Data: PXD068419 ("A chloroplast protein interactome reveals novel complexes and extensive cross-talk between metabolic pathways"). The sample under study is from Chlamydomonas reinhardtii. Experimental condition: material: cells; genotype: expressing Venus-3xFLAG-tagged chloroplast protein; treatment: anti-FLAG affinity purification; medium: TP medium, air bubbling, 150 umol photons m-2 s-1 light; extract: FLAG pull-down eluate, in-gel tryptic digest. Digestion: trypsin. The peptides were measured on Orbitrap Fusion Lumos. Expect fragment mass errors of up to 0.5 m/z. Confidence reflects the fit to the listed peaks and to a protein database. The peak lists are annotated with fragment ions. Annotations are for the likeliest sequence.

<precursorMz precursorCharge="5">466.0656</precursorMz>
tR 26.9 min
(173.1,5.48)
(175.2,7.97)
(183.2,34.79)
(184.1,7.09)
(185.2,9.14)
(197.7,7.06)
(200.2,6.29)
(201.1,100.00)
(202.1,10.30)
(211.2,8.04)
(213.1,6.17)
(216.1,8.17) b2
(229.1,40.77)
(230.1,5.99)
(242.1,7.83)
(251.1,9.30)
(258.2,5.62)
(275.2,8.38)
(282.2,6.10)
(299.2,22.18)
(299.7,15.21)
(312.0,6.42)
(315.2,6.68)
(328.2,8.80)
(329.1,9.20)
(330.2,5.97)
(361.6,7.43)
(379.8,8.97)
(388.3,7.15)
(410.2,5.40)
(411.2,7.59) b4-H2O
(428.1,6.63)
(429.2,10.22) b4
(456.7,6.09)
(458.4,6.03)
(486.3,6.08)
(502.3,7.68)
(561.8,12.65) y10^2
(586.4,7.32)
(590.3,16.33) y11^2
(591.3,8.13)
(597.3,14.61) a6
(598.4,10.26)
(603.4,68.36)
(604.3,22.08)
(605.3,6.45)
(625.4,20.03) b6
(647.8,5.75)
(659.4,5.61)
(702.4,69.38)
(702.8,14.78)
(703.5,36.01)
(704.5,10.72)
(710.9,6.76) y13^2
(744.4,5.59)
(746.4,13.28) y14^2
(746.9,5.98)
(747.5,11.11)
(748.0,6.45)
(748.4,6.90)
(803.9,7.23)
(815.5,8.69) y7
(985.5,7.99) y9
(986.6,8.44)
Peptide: SQRGPVPLAQLGHAVQRPVGMK
How sure: firm, 99%
Formula: C101H172N34O27S
Precursor error: +2.8 ppm
Bonds covered: 9 of 21
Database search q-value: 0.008
Neutral mass: 2325.292 Da
Residues the ladder does not order: S1-Q2, R3-G4, P5-V6, P7-L8, Q10-L11, A14-V15, Q16-K22